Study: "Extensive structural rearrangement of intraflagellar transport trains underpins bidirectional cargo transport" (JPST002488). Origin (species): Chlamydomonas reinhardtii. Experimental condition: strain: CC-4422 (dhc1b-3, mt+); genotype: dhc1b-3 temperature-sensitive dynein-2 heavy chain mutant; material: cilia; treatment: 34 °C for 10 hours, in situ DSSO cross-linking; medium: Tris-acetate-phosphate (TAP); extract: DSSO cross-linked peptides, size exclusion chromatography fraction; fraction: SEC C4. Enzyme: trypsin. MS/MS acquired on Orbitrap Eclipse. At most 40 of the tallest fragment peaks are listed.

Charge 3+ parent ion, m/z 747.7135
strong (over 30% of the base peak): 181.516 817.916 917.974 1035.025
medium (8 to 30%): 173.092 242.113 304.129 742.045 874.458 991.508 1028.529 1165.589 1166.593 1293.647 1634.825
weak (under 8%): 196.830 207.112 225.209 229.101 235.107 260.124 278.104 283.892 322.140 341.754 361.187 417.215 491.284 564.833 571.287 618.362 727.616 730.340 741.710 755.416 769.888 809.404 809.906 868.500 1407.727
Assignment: TASFSIPMIQHC(cam)LNQQPLR
P(correct): 99%
Monoisotopic mass: 2240.1194 Da
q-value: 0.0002
Source protein: RNA helicase (CHLRE_03g158750v5, A0A2K3DW82)
Neutral mass: 2240.119 Da
Peaks accounted for:
173.092 → b2
207.112 → int(SF-CO)
229.101 → int(PM)
235.107 → int(SF)
242.113 → b3-H2O
260.124 → b3
304.129 → int(SFS-H2O)
322.140 → int(SFS)
741.710 → precursor-H2O^3+
742.045 → precursor-NH3^3+
755.416 → y6
809.404 → y13-NH3^2+
809.906 → y13-NH3^2+ 13C
817.916 → y13^2+
868.500 → y7
874.458 → y14^2+
917.974 → y15^2+
991.508 → y16^2+
1028.529 → y8
1035.025 → y17^2+
1165.589 → y9
1166.593 → y9 13C
1293.647 → y10
1634.825 → y13